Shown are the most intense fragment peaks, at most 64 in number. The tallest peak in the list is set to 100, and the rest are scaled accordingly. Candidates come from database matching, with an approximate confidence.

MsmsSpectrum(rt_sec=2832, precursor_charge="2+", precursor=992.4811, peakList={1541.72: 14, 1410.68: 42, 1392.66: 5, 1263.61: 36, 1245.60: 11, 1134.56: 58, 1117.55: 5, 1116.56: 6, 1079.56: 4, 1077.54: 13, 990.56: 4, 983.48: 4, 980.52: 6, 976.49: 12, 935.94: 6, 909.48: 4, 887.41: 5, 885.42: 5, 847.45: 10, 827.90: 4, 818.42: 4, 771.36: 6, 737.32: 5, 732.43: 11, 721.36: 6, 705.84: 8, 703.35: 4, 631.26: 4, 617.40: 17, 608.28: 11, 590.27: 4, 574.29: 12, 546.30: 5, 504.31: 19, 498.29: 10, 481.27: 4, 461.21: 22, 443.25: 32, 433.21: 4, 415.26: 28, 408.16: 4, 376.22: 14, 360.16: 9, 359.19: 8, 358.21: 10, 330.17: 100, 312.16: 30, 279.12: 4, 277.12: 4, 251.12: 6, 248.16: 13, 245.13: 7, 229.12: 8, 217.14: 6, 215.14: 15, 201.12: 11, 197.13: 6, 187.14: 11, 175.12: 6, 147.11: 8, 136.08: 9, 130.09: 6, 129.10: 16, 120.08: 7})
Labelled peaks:
ion	m/z
y1+ +K	147.11
y2+ +T	248.16
y3+ +Q	376.22
y4+ +K	504.31
y5+ +L	617.40
y6+ +D	732.43
y7+ +D	847.45
y8+ +E	976.49
y9+ +T	1077.54
y10+ +G	1134.56
y11+ +E	1263.61
y12+ +F	1410.68
y12++	705.84
y13+ +M	1541.72
y13++	771.36
y14++ +L	827.90
y15++ +D	885.42
y16++ +T	935.94
b2+ +IT	215.14
b3+ +D	330.17
b4+ +L	443.25
b5+ +M	574.29
b6+ +F	721.36
y1-H2O+	129.10
y1-NH3+	130.09
y3-H2O+	358.21
y3-NH3+	359.19
y10-H2O+	1116.56
y10-NH3+	1117.55
y11-H2O+	1245.60
y12-H2O+	1392.66
b2-H2O+	197.13
b3-H2O+	312.16
b6-H2O+	703.35
a2+	187.14
a4+	415.26
a5+	546.30
precursor-H2O++	983.48
internal DL-CO	201.12
internal LM-CO	217.14
internal DL	229.12
internal LM	245.13
internal MF-CO	251.12
internal FE	277.12
internal MF	279.12
internal DLM	360.16
internal MFE	408.16
internal TDLM	461.21
immonium F	120.08
Peptide call: ITDLMFEGTEDDLKQTK
Conf.: firm
Elemental formula: C85H138N20O32S | Bonds covered: 16 of 16 | Observed mass: 1982.948 Da

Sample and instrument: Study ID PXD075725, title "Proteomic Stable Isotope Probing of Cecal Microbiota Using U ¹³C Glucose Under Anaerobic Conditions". Recorded for this sample: organism: mouse cecal microbiota; treatment: 100% U-13C glucose labelling; medium: deoxygenated M9 medium with 0.3 g/L sodium thioglycolate; setting: anaerobic incubation. Digestion: trypsin. Tandem mass spectra were obtained on Orbitrap Fusion Lumos by means of HCD fragmentation.